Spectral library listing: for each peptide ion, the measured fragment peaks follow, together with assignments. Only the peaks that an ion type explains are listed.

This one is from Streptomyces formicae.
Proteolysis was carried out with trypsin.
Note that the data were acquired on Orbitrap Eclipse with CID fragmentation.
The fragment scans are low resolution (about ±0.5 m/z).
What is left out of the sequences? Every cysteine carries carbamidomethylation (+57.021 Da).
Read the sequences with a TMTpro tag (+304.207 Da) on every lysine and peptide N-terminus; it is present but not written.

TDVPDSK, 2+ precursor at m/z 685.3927
451.30	89	y1
521.31	48	b2
538.31	42	y2
620.38	47	b3
676.37	100	prec-18^2+
750.37	55	y4
849.48	39	y5
919.43	49	b6
Confidence: 95%

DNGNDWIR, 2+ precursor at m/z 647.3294
420.25	40	b1
474.27	86	y3
475.33	6	y3 M+1
534.22	6	b2
638.23	24	prec-18^2+
705.44	6	b4
760.43	7	y6
820.39	100	b5
821.35	8	b5 M+1
874.39	51	y7
875.32	7	y7 M+1
1006.38	15	b6
1119.50	17	b7
Confidence: 99%